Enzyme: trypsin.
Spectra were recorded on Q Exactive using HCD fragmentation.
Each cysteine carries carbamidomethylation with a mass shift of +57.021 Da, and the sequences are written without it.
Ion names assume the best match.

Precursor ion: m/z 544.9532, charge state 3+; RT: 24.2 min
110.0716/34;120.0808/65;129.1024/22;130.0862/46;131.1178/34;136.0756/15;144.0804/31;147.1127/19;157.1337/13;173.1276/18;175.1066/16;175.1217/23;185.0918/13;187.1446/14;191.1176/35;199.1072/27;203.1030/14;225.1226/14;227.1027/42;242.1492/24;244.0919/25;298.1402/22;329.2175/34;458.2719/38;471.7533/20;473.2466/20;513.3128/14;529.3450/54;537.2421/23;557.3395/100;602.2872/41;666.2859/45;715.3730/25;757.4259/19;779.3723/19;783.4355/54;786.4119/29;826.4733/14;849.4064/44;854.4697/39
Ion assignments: y(1) 175.1217, y(4) 537.2421, y(5) 666.2859, y(6) 779.3723, b(4) 458.2719, b(5) 557.3395, b(7) 783.4355, b(8) 854.4697, y(4)-CH4SO 473.2466, y(5)-CH4SO 602.2872, y(6)-CH4SO 715.3730, y(7)-CH4SO 786.4119, a(5) 529.3450, a(8) 826.4733, internal PEA 298.1402
Potential peptides:
- RISTVPEAIEM[+15.9949]QSR - confident
Modifications: oxidation on M11; Formula: C67H117N21O24S; Calculated mass: 1631.8301 Da; Mass error: +4.7 ppm; Observed mass: 1631.838 Da; Residues the ladder does not order: R1-T4, P6-E7, M11-S13